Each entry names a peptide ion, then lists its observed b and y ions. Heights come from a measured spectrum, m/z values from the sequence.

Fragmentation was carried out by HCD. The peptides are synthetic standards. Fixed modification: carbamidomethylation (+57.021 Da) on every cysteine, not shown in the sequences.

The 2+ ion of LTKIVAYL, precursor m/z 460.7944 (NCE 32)
> 807.497	9 = y7
> 789.487	13 = b7
> 706.450	16 = y6
> 626.424	55 = b6
> 578.355	4 = y5
> 555.386	15 = b5
> 456.318	21 = b4
> 366.202	2 = y3
> 343.234	15 = b3
> 295.165	47 = y2
> 215.139	9 = b2
> 132.102	100 = y1

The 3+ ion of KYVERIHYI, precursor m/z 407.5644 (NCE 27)
> 929.520	4 = y7
> 926.521	5 = b7
> 830.452	15 = y6
> 789.462	4 = b6
> 701.409	4 = y5
> 676.378	2 = b5
> 546.795	79 = y8²⁺
> 545.296	19 = b8²⁺
> 465.264	24 = y7²⁺
> 463.764	100 = b7²⁺
> 432.224	6 = y3
> 338.692	3 = b5²⁺
> 295.165	40 = y2
> 292.166	2 = b2
> 132.102	23 = y1

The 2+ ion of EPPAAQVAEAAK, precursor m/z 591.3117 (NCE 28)
> 955.521	54 = y10
> 858.468	15 = y9
> 787.431	26 = y8
> 716.394	35 = y7
> 588.335	24 = y6
> 526.790	16 = y11²⁺
> 489.267	18 = y5
> 478.264	100 = y10²⁺
> 418.230	6 = y4
> 289.187	6 = y3
> 227.103	11 = b2
> 218.150	7 = y2
> 147.113	24 = y1

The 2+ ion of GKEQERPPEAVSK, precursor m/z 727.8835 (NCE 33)
> 1269.643	13 = y11
> 1221.622	65 = b11
> 1140.601	16 = y10
> 1122.554	27 = b10
> 1051.517	27 = b9
> 1012.542	10 = y9
> 883.500	12 = y8
> 727.398	25 = y7
> 699.373	9 = y12²⁺
> 654.831	29 = b12²⁺
> 635.325	23 = y11²⁺
> 611.315	38 = b11²⁺
> 561.781	33 = b10²⁺
> 526.262	18 = b9²⁺
> 404.250	19 = y4
> 333.213	22 = y3
> 315.166	13 = b3
> 234.145	100 = y2
> 186.124	24 = b2
> 147.113	27 = y1

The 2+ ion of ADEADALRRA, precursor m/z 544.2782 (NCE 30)
> 842.400	3 = b8
> 586.378	3 = y5
> 508.760	68 = y9²⁺
> 502.178	2 = b5
> 499.754	6 = b9²⁺
> 451.246	100 = y8²⁺
> 387.151	2 = b4
> 386.725	17 = y7²⁺
> 351.206	3 = y6²⁺
> 316.114	8 = b3
> 293.693	50 = y5²⁺
> 246.156	2 = y2
> 187.071	10 = b2

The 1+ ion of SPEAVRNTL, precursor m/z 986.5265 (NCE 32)
> 899.495	8 = y8
> 855.432	23 = b8
> 802.442	14 = y7
> 754.384	24 = b7
> 673.399	100 = y6
> 640.341	59 = b6
> 602.362	13 = y5
> 503.294	16 = y4
> 484.240	27 = b5
> 385.172	59 = b4
> 314.135	23 = b3
> 185.092	12 = b2

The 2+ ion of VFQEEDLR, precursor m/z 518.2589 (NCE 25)
> 936.442	18 = y7
> 789.374	100 = y6
> 748.315	2 = b6
> 661.315	49 = y5
> 532.273	15 = y4
> 504.245	3 = b4
> 468.725	31 = y7²⁺
> 403.230	6 = y3
> 395.190	24 = y6²⁺
> 375.203	11 = b3
> 288.203	27 = y2
> 247.144	35 = b2
> 175.119	5 = y1

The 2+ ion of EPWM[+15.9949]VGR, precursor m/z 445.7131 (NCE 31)
> 761.376	1 = y6
> 664.324	56 = y5
> 478.244	69 = y4
> 381.192	28 = y6²⁺
> 332.665	17 = y5²⁺
> 331.209	89 = y3
> 232.140	100 = y2
> 227.103	1 = b2
> 175.119	14 = y1

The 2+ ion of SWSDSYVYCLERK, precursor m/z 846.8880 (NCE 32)
> 1419.657	100 = y11
> 1332.625	36 = y10
> 1217.598	37 = y9
> 1130.566	26 = y8
> 967.503	57 = y7
> 868.435	83 = y6
> 726.273	6 = b6
> 710.332	23 = y11²⁺
> 705.371	26 = y5
> 666.816	8 = y10²⁺
> 609.303	9 = y9²⁺
> 565.787	7 = y8²⁺
> 545.341	10 = y4
> 476.178	8 = b4
> 432.257	9 = y3
> 303.214	20 = y2
> 274.119	68 = b2
> 147.113	6 = y1

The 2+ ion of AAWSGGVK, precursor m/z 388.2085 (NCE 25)
> 704.373	18 = y7
> 633.336	100 = y6
> 447.256	64 = y5
> 416.193	3 = b4
> 360.224	18 = y4
> 352.690	4 = y7²⁺
> 329.161	5 = b3
> 317.171	22 = y6²⁺
> 303.203	1 = y3
> 246.181	5 = y2
> 147.113	21 = y1
> 143.081	28 = b2

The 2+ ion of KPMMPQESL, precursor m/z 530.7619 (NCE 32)
> 929.422	27 = b8
> 842.390	46 = b7
> 713.347	53 = b6
> 585.289	9 = b5
> 573.288	23 = y5
> 488.236	92 = b4
> 421.699	7 = b7²⁺
> 357.195	18 = b3
> 226.155	13 = b2
> 219.134	65 = y2
> 132.102	100 = y1

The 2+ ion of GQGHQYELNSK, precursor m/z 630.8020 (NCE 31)
> 1114.491	13 = b10
> 1075.517	57 = y9
> 1027.459	30 = b9
> 1018.495	19 = y8
> 913.416	55 = b8
> 881.436	83 = y7
> 800.332	68 = b7
> 753.378	89 = y6
> 671.290	34 = b6
> 602.291	8 = y10²⁺
> 590.314	36 = y5
> 557.749	7 = b10²⁺
> 538.262	100 = y9²⁺
> 509.751	76 = y8²⁺
> 508.226	49 = b5
> 461.272	54 = y4
> 457.212	2 = b8²⁺
> 400.670	6 = b7²⁺
> 380.168	53 = b4
> 348.188	67 = y3
> 234.145	97 = y2
> 186.087	43 = b2
> 147.113	44 = y1

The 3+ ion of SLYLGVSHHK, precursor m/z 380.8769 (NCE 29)
> 777.437	22 = y7
> 664.353	100 = y6
> 607.331	8 = y5
> 534.292	5 = b5
> 527.296	13 = y9²⁺
> 508.263	26 = y4
> 470.754	10 = y8²⁺
> 421.231	9 = y3
> 389.222	20 = y7²⁺
> 364.187	2 = b3
> 332.680	12 = y6²⁺
> 304.169	3 = y5²⁺
> 284.172	25 = y2
> 254.635	1 = y4²⁺
> 201.123	21 = b2
> 147.113	8 = y1